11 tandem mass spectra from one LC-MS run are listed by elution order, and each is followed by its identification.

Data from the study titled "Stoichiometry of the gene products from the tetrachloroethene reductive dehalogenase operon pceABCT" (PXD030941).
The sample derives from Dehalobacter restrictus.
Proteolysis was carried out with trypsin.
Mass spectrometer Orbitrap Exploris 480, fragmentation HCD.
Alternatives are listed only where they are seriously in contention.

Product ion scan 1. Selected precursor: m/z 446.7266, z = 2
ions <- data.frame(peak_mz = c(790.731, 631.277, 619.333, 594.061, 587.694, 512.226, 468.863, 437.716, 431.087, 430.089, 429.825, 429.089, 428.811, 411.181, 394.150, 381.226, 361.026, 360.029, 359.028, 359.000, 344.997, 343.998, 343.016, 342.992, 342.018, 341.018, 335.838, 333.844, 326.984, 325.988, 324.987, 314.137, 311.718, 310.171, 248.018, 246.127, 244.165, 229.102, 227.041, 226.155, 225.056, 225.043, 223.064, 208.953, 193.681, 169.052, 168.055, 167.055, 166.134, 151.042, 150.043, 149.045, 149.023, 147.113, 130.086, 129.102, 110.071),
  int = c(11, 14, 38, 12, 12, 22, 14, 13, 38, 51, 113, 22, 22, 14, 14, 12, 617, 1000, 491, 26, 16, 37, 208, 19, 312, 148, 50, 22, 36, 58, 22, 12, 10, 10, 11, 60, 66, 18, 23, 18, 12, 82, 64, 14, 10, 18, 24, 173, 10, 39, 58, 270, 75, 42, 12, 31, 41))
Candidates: {"C(+57.02)IHTHPK": "90%"}
Precursor error: +0.2 ppm; Intensity explained: 8%; Bond coverage: 5 of 6; From protein: GTPase HflX (hflX, A0A857DMF2)
Fragment assignments: 110.071 (H immonium) | 129.102 (y1-H2O) | 130.086 (y1-NH3) | 147.113 (y1) | 226.155 (y2-H2O) | 244.165 (y2) | 246.127 (a2) | 310.171 (y5²⁺) | 381.226 (y3) | 411.181 (b3) | 437.716 (prec-H2O²⁺) | 512.226 (b4) | 619.333 (y5) | 631.277 (b5-H2O)

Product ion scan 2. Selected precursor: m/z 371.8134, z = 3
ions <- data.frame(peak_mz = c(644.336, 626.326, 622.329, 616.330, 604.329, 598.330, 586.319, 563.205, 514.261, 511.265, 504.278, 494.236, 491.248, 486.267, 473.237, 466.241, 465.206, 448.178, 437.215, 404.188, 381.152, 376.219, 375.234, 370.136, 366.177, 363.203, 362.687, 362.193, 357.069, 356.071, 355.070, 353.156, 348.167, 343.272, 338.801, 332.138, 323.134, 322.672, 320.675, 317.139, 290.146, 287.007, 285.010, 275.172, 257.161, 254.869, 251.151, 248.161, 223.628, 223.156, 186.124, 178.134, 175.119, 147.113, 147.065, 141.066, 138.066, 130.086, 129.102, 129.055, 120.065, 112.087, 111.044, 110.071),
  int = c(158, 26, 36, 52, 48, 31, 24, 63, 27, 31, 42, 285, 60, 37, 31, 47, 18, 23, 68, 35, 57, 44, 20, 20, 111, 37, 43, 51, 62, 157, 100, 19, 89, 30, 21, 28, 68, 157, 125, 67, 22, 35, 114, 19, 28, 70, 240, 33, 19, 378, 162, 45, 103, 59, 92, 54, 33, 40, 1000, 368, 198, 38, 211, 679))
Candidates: {"RC(+57.02)MDM(+15.99)NDR": "90%"}
Precursor error: +2.0 ppm; Intensity explained: 5%; Bond coverage: 6 of 7; From protein: Formate--tetrahydrofolate ligase (fhs, A0A857DEV4)
Fragment assignments: 112.087 (R-NH3 immonium) | 175.119 (y1) | 290.146 (y2) | 317.139 (b2) | 404.188 (y3) | 448.178 (b3) | 563.205 (b4)

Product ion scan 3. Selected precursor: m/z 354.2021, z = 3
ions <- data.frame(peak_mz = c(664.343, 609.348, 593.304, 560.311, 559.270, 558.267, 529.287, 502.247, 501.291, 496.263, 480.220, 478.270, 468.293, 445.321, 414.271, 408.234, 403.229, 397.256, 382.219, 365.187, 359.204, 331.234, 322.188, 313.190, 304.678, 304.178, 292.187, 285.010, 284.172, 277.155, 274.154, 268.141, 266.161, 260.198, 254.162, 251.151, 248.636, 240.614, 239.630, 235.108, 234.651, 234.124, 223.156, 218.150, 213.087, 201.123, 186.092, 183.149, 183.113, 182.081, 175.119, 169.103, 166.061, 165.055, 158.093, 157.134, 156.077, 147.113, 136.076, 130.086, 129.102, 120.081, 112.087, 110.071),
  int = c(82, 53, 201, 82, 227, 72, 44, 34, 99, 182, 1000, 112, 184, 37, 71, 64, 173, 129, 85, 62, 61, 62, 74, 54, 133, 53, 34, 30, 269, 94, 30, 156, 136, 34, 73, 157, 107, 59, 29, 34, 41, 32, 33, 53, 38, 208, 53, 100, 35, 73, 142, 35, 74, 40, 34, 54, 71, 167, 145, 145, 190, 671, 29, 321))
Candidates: {"(-17.03)-QRPDLAIHK": "99%"}
Precursor error: +1.8 ppm; Intensity explained: 43%; Bond coverage: 6 of 8; From protein: SDR family NAD(P)-dependent oxidoreductase (GQ588_09950, A0A857DKN3)
Fragment assignments: 110.071 (H immonium) | 112.087 (R-NH3 immonium) | 129.102 (y1-H2O) | 130.086 (y1-NH3) | 147.113 (y1) | 234.651 (y4²⁺) | 240.614 (b4²⁺) | 266.161 (y2-H2O) | 268.141 (b2) | 284.172 (y2) | 322.188 (internal AIH) | 397.256 (y3) | 468.293 (y4) | 480.220 (b4) | 593.304 (b5) | 664.343 (b6)

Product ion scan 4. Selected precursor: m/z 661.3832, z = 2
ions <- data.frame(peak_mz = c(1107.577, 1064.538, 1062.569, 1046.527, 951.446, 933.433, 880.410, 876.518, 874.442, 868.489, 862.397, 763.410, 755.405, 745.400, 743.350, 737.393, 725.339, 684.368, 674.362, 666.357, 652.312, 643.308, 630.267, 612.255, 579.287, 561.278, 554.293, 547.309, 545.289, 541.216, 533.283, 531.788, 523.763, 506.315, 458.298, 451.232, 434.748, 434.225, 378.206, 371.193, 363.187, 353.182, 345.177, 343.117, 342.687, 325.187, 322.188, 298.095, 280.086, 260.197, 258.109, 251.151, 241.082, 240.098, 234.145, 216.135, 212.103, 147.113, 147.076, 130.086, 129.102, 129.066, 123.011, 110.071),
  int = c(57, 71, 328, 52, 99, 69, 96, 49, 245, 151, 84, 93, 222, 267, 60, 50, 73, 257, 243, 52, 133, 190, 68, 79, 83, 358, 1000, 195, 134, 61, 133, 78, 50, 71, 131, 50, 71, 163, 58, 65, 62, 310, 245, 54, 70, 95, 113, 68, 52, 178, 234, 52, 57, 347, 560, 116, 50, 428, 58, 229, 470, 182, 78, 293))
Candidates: {"RHLVLQEADLK": "90%"}
Precursor error: +0.4 ppm; Intensity explained: 20%; Bond coverage: 3 of 10; From protein: TIM barrel protein (GQ588_05745, A0A857DIL8)
Fragment assignments: 110.071 (H immonium) | 129.102 (y1-H2O) | 130.086 (y1-NH3) | 147.113 (y1) | 260.197 (y2) | 506.315 (b4) | 531.788 (b9²⁺) | 1062.569 (b9)

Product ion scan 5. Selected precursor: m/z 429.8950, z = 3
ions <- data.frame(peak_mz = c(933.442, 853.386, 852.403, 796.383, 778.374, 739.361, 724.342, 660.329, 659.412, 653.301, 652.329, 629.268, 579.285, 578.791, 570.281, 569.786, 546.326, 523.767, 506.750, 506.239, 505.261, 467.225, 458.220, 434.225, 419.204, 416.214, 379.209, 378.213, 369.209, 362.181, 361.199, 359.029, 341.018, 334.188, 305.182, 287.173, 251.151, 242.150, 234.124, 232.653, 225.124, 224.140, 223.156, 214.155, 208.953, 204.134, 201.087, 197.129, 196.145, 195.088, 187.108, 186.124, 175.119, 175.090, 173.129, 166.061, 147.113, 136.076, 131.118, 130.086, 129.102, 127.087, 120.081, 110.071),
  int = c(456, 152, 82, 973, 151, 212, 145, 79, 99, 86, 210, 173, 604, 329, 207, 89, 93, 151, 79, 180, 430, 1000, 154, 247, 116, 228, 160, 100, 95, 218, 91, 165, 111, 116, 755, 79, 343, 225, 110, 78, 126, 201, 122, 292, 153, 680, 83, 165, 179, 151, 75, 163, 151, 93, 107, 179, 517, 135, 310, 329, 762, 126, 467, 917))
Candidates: {"IQLHGSFAETGK": "99%"}
Precursor error: +1.0 ppm; Intensity explained: 73%; Bond coverage: 10 of 11; From protein: L-serine deaminase (sdaAB, A0A857DHE7)
Fragment assignments: 110.071 (H immonium) | 120.081 (F immonium) | 129.102 (y1-H2O) | 130.086 (y1-NH3) | 147.113 (y1) | 186.124 (y2-H2O) | 187.108 (y2-NH3) | 195.088 (internal HG) | 201.087 (internal AE) | 204.134 (y2) | 214.155 (a2) | 223.156 (internal LH-CO) | 224.140 (b2-H2O) | 225.124 (b2-NH3) | 242.150 (b2) | 251.151 (internal LH) | 287.173 (y3-H2O) | 305.182 (y3) | 379.209 (internal QLH) | 416.214 (y4-H2O) | 434.225 (y4) | 458.220 (y9-H2O²⁺) | 467.225 (y9²⁺) | 505.261 (y5) | 523.767 (y10²⁺) | 578.791 (y11-H2O²⁺) | 579.285 (y11-NH3²⁺) | 652.329 (y6) | 739.361 (y7) | 778.374 (y8-H2O) | 796.383 (y8) | 933.442 (y9)

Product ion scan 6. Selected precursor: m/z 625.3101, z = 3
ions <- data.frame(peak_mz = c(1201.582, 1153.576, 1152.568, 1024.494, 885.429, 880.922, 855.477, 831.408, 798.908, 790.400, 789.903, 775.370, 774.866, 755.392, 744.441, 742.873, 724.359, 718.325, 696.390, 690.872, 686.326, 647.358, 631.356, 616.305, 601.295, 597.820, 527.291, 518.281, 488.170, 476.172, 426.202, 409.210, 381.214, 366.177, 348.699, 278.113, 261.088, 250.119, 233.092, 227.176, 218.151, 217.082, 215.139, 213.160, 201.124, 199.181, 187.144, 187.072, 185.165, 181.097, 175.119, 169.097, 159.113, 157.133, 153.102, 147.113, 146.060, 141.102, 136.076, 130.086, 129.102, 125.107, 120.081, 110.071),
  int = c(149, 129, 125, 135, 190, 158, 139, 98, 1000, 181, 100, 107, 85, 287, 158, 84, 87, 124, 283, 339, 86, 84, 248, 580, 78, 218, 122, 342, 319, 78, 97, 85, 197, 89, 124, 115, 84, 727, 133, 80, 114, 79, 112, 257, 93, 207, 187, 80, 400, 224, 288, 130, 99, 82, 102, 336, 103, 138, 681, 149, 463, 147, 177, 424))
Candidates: {"NYSESVAQAIDHEVRR": "90%"}
Precursor error: +0.3 ppm; Intensity explained: 39%; Bond coverage: 7 of 15; From protein: ATP-dependent zinc metalloprotease FtsH (hflB, A0A857DDS4)
Fragment assignments: 110.071 (H immonium) | 136.076 (Y immonium) | 175.119 (y1) | 250.119 (a2) | 261.088 (b2-NH3) | 278.113 (b2) | 348.699 (y5²⁺) | 366.177 (internal IDH) | 597.820 (y10²⁺) | 647.358 (y11²⁺) | 690.872 (y12²⁺) | 696.390 (y5) | 755.392 (y13²⁺) | 789.903 (y14-H2O²⁺) | 790.400 (y14-NH3²⁺) | 798.908 (y14²⁺)

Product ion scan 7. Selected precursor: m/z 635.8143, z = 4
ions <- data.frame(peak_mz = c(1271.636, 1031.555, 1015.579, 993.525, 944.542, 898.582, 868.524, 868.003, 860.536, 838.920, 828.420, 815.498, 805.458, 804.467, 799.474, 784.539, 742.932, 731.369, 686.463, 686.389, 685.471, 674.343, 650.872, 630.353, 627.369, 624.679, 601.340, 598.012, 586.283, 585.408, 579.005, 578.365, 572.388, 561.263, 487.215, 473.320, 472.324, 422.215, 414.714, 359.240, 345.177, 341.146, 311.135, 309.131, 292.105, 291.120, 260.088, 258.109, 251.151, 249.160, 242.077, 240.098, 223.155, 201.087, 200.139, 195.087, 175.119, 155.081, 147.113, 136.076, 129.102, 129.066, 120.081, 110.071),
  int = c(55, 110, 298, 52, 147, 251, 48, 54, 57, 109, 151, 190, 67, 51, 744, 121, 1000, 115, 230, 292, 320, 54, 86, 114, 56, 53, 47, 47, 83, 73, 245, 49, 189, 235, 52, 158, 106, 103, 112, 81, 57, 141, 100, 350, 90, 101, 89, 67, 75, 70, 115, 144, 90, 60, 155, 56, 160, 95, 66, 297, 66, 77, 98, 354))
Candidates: {"FHRPVVC(+57.02)FIDTPGADPGIGAEER": "90%"}
Precursor error: +0.1 ppm; Intensity explained: 15%; Bond coverage: 6 of 22; From protein: Acetyl-coenzyme A carboxylase carboxyl transferase subunit alpha (accA, A0A857DM99)
Fragment assignments: 110.071 (H immonium) | 120.081 (F immonium) | 175.119 (y1) | 414.714 (y8²⁺) | 487.215 (y4-NH3) | 561.263 (y5) | 674.343 (y6) | 731.369 (y7) | 828.420 (y8) | 1271.636 (b10)
Likely co-fragmented peptide: NGHILALRPEFTTPIAR/3 at m/z 636.03, with 309.131 (b3) | 359.240 (y3) | 422.215 (b4) | 805.458 (y7) | 1031.555 (y9)

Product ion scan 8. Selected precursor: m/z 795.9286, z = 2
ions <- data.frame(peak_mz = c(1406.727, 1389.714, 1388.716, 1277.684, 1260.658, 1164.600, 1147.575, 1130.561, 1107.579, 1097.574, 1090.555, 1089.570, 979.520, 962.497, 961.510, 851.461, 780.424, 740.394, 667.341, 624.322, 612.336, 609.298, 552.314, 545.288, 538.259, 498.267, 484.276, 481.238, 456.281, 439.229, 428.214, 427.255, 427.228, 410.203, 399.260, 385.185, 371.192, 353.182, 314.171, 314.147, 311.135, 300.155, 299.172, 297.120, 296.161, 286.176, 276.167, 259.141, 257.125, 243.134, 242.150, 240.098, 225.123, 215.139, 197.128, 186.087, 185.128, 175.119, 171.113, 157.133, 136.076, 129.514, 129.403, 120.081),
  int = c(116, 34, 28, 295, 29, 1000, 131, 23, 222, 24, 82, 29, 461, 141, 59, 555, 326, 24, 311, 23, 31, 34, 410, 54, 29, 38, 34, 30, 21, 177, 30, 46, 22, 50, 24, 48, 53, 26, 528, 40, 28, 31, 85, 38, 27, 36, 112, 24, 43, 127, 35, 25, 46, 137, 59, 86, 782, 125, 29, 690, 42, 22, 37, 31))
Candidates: {"ALELGQQALDLYTR": "99%"}
Precursor error: +0.8 ppm; Intensity explained: 93%; Bond coverage: 12 of 13; From protein: FAD-dependent thymidylate synthase (GQ588_02615, A0A857DEC8)
Fragment assignments: 136.076 (Y immonium) | 157.133 (a2) | 171.113 (internal LG) | 175.119 (y1) | 185.128 (b2) | 186.087 (internal GQ) | 215.139 (internal LE-CO) | 225.123 (internal LE-H2O) | 243.134 (internal LE) | 257.125 (internal QQ) | 259.141 (y2-NH3) | 276.167 (y2) | 286.176 (a3) | 296.161 (b3-H2O) | 299.172 (internal LGQ) | 300.155 (internal ELG) | 314.147 (internal GQQ) | 314.171 (b3) | 385.185 (internal GQQA) | 399.260 (a4) | 427.228 (internal LGQQ) | 427.255 (b4) | 428.214 (internal ELGQ) | 439.229 (y3) | 456.281 (a5) | 484.276 (b5) | 545.288 (y9-H2O²⁺) | 552.314 (y4) | 612.336 (b6) | 667.341 (y5) | 740.394 (b7) | 780.424 (y6) | 851.461 (y7) | 961.510 (y8-H2O) | 962.497 (y8-NH3) | 979.520 (y8) | 1089.570 (y9-H2O) | 1090.555 (y9-NH3) | 1107.579 (y9) | 1147.575 (y10-NH3) | 1164.600 (y10) | 1260.658 (y11-NH3) | 1277.684 (y11) | 1388.716 (y12-H2O) | 1389.714 (y12-H2O 13C) | 1406.727 (y12)

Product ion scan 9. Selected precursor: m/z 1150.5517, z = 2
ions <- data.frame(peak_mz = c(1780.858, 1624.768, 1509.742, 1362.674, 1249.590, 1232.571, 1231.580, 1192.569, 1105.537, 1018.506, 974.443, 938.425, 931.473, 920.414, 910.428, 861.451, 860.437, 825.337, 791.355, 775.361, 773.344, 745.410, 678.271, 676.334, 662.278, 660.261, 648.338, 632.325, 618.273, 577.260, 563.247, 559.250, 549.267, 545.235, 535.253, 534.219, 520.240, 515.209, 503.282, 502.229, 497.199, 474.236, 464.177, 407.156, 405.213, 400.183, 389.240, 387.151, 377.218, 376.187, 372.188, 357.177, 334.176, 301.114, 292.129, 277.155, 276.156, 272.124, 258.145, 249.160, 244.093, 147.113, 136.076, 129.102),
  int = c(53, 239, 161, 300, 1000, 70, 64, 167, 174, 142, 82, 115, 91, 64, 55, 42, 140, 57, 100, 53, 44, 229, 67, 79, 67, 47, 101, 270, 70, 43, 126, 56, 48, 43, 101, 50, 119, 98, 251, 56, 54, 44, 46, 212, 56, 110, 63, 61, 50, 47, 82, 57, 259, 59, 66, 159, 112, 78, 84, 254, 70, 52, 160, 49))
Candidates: {"IYGADGVDFIGSSSADIENIEK": "99%"}
Precursor error: +1.4 ppm; Intensity explained: 83%; Bond coverage: 20 of 21; From protein: Formate--tetrahydrofolate ligase (fhs, A0A857DEV4)
Fragment assignments: 129.102 (y1-H2O) | 136.076 (Y immonium) | 147.113 (y1) | 244.093 (internal EN) | 249.160 (a2) | 258.145 (y2-H2O) | 272.124 (internal DGV) | 276.156 (y2) | 277.155 (b2) | 292.129 (internal YGA) | 301.114 (internal GADG) | 334.176 (b3) | 357.177 (internal IEN) | 376.187 (internal DFI) | 377.218 (a4) | 387.151 (internal DGVD) | 389.240 (y3) | 405.213 (b4) | 407.156 (internal YGAD) | 502.229 (b5-H2O) | 503.282 (y4) | 520.240 (b5) | 549.267 (a6) | 559.250 (b6-H2O) | 577.260 (b6) | 632.325 (y5) | 648.338 (a7) | 676.334 (b7) | 745.410 (y6) | 773.344 (b8-H2O) | 791.355 (b8) | 860.437 (y7) | 910.428 (a9) | 920.414 (b9-H2O) | 931.473 (y8) | 938.425 (b9) | 1018.506 (y9) | 1105.537 (y10) | 1192.569 (y11) | 1231.580 (y12-H2O) | 1232.571 (y12-NH3) | 1249.590 (y12) | 1362.674 (y13) | 1509.742 (y14) | 1624.768 (y15) | 1780.858 (y17)

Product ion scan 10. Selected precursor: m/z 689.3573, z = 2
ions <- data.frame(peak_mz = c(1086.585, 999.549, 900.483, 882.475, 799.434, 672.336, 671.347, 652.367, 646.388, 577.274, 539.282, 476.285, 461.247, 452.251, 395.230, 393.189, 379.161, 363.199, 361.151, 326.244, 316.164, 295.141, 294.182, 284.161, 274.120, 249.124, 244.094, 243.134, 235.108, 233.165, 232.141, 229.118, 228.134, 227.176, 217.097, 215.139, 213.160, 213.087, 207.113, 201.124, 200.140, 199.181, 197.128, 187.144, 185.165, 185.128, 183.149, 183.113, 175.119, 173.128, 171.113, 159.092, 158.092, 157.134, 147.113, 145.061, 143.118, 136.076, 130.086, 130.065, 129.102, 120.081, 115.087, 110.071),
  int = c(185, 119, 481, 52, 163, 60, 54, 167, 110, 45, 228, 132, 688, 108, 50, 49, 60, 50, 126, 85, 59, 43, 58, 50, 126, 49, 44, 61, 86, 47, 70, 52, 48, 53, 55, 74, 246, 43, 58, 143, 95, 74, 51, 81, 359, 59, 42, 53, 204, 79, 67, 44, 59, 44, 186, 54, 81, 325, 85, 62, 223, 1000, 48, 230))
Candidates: {"GSFSVTFLSGTFK": "99%"}
Precursor error: +1.8 ppm; Intensity explained: 49%; Bond coverage: 11 of 12; From protein: Chromosome segregation protein ParM (GQ588_07230, A0A857DGK6)
Fragment assignments: 120.081 (F immonium) | 129.102 (y1-H2O) | 130.086 (y1-NH3) | 145.061 (b2) | 147.113 (y1) | 173.128 (internal VT-CO) | 183.113 (internal VT-H2O) | 201.124 (internal VT) | 207.113 (internal SF-CO) | 217.097 (internal SF-H2O) | 235.108 (internal SF) | 249.124 (internal TF) | 274.120 (b3-H2O) | 294.182 (y2) | 361.151 (b4-H2O) | 379.161 (b4) | 395.230 (y3) | 452.251 (y4) | 539.282 (y5) | 652.367 (y6) | 799.434 (y7) | 882.475 (y8-H2O) | 900.483 (y8) | 999.549 (y9) | 1086.585 (y10)

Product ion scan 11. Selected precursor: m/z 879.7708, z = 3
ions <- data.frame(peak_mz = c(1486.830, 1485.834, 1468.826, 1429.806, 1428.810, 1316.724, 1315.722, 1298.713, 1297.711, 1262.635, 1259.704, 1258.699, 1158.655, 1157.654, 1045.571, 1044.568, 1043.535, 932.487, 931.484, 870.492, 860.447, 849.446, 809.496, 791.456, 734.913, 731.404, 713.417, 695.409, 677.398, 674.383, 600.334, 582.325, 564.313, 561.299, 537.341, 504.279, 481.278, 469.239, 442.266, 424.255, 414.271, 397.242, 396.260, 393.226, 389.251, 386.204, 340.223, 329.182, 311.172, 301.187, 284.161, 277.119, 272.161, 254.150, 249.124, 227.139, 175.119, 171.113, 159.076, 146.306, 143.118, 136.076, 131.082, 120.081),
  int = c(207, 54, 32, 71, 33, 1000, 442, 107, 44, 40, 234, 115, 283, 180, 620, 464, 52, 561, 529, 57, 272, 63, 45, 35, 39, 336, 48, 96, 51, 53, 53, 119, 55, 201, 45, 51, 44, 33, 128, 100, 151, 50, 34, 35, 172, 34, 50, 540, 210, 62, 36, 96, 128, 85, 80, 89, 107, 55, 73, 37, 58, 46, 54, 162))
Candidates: {"FEFQPLAHYELGENLDILDFAR": "90%"}
Precursor error: -0.2 ppm; Intensity explained: 9%; Bond coverage: 7 of 21; From protein: Serine--tRNA ligase (serS, A0A857DFW0)
Fragment assignments: 120.081 (F immonium) | 136.076 (Y immonium) | 175.119 (y1) | 249.124 (a2) | 277.119 (b2) | 311.172 (y5²⁺) | 393.226 (y3) | 849.446 (y7) | 1043.535 (y18²⁺) | 1262.635 (y11)
Likely co-fragmented peptide: SAIGIGTLLAEGIGDTIR/2 at m/z 878.99, with 159.076 (b2) | 272.161 (b3) | 329.182 (b4) | 389.251 (y3) | 442.266 (b5) | 504.279 (y4) | 561.299 (y5) | 600.334 (b7) | 674.383 (y6) | 713.417 (b8) | 731.404 (y7) | 860.447 (y8) | 931.484 (y9) | 1044.568 (y10) | 1157.654 (y11) | 1258.699 (y12) | 1315.722 (y13) | 1428.810 (y14) | 1485.834 (y15)